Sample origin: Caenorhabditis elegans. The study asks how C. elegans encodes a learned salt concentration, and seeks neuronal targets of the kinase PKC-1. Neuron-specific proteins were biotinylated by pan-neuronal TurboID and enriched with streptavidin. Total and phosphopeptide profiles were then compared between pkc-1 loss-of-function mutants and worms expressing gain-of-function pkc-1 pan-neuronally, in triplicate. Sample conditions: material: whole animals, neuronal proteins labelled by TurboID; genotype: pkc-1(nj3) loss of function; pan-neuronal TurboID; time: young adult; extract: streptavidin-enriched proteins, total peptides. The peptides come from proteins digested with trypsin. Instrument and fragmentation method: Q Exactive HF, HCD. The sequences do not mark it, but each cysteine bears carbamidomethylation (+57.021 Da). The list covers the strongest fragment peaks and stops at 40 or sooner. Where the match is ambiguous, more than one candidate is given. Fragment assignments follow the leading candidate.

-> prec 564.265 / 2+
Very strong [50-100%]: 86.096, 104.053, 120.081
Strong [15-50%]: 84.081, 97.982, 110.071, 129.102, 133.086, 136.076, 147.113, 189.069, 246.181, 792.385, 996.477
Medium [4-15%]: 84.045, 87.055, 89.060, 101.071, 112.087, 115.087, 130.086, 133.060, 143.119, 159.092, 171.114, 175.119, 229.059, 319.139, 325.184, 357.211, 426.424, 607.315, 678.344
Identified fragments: {"y1": 147.11, "y2": 246.18, "y5": 607.32, "y6": 678.34, "y7": 792.39, "y9": 996.48, "b2": 189.07, "y1-H2O": 129.10, "y1-NH3": 130.09, "y3-H2O": 357.21, "int. GFN": 319.14, "immonium E-H2O": 84.05, "immonium K-NH3": 84.08, "immonium N": 87.06, "immonium M": 104.05, "immonium F": 120.08}
Proposed peptides: {"MGFNATMEVK": "confident"}
Modifications: none
Calculated monoisotopic mass: 1126.5151 Da
Explained intensity: 62%
Backbone bonds with an ion: 7 of 9
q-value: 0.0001
Protein's organism: Caenorhabditis elegans
Precursor neutral mass: 1126.515 Da
Order taken from the database: T6-E8